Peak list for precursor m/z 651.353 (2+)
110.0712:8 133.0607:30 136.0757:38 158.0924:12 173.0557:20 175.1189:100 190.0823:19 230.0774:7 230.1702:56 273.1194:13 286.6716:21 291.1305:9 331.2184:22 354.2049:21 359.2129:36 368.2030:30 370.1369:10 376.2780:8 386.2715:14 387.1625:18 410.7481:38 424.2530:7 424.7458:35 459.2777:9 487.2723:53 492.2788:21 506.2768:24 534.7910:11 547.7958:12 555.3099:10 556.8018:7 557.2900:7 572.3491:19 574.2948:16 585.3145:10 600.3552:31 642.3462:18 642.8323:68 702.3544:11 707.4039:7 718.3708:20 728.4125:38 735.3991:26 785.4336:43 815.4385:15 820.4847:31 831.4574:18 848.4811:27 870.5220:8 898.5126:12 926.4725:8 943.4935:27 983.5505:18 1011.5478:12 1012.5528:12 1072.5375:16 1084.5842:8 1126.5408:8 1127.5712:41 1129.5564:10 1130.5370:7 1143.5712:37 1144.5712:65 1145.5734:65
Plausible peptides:
#1 [TMT6plex]-EQLQGLNDR: 99%
Mods: a TMT 6/10/11-plex tag on the N-terminus | Formula: C51[13C]4H93N16[15N]O19 | Calculated monoisotopic mass: 1300.6938 Da | Explained intensity: 43% | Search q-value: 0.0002 | Stretches of unproven order: none
Ion assignments: y1-NH3 at 158.0924, y1 at 175.1189, internal ND at 230.0774, intact tag at 230.1702, y2-NH3 at 273.1194, a1 at 331.2184, b1 at 359.2129, y3-NH3 at 387.1625, a2 at 459.2777, b2 at 487.2723, y5 at 574.2948, b3 at 600.3552, precursor-H2O 2+ at 642.3462, precursor-NH3 2+ at 642.8323, y6 at 702.3544, b4 at 728.4125, b5 at 785.4336, y7 at 815.4385, a6 at 870.5220, b6 at 898.5126, y8-NH3 at 926.4725, y8 at 943.4935, b7 at 1012.5528

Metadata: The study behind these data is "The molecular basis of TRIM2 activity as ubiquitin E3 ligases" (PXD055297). Species in the dataset: Homo sapiens and Mus musculus. Enzyme used for proteolysis: trypsin. MS/MS fragmentation: HCD.